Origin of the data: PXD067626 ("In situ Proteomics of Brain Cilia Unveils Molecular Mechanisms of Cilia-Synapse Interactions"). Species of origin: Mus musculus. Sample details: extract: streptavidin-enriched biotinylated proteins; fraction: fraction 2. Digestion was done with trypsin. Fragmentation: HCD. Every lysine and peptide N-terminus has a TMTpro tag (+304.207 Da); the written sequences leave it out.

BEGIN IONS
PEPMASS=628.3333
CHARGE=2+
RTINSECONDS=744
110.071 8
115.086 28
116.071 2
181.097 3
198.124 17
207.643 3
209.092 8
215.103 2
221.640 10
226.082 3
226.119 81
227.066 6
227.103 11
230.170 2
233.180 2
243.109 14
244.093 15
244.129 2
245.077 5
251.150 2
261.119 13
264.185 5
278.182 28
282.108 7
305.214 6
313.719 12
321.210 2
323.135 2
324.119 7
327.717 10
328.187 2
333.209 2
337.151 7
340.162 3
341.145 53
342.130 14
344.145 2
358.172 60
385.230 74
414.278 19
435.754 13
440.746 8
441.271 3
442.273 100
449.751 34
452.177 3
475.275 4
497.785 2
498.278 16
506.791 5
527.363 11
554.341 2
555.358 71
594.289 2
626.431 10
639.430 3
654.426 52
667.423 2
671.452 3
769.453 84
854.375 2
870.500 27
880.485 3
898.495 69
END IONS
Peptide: HLVDEPQN
Match confidence: very strong
Mods: only the fixed ones
Formula: C48[13C]7H87N13[15N]2O18
Calculated monoisotopic mass: 1254.6529 Da
Precursor mass error: -0.7 ppm
Species: Bos taurus
Neutral mass: 1254.652 Da
Interpreted peaks: 261.119 -> y(2)+, 358.172 -> y(3)+, 442.273 -> b(1)+, 555.358 -> b(2)+, 654.426 -> b(3)+, 769.453 -> b(4)+, 385.230 -> b(4)++, 898.495 -> b(5)+, 449.751 -> b(5)++, 498.278 -> b(6)++, 243.109 -> y(2)-H2O+, 244.093 -> y(2)-NH3+, 340.162 -> y(3)-H2O+, 341.145 -> y(3)-NH3+, 880.485 -> b(5)-H2O+, 440.746 -> b(5)-H2O++, 414.278 -> a(1)+, 527.363 -> a(2)+, 626.431 -> a(3)+, 870.500 -> a(5)+, 198.124 -> PQ-CO internal, 209.092 -> EP-H2O internal, 215.103 -> VD internal, 226.119 -> PQ internal, 227.066 -> DE-H2O internal, 227.103 -> EP internal, 245.077 -> DE internal, 324.119 -> DEP-H2O internal, 328.187 -> LVD internal, 342.130 -> DEP internal, 344.145 -> VDE internal, 110.071 -> imm(H), 305.214 -> intact tag